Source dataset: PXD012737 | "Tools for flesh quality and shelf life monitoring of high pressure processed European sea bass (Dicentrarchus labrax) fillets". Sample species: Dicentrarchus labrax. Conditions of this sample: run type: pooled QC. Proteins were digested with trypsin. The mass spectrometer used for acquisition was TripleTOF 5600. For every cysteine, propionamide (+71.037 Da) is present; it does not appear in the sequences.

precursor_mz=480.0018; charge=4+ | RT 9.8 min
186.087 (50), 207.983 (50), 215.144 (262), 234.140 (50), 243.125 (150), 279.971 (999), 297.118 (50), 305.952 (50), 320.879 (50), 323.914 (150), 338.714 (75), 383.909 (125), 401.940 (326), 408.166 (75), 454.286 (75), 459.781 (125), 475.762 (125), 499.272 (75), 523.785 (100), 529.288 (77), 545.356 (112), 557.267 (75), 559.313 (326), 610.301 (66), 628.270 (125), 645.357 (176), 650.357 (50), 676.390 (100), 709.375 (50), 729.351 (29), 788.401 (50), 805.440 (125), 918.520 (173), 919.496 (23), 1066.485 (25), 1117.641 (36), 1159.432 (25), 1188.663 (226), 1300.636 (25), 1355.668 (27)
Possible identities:
1. LEEAGGATAAQIEMNKKR (prob. 0.99)
Formula: C79H137N25O28S; Theoretical neutral mass: 1915.9786 Da; Error: -0.2 ppm; Bond coverage: 10 of 17; Neutral mass: 1915.978 Da
Identified fragments:
186.087 → int. AGG
215.144 → a2
523.785 → y8++
545.356 → y4
557.267 → b6
559.313 → y9++
645.357 → y11++
676.390 → y5
709.375 → y13++
729.351 → b8
788.401 → y6-NH3
805.440 → y6
918.520 → y7
1117.641 → y9
1188.663 → y10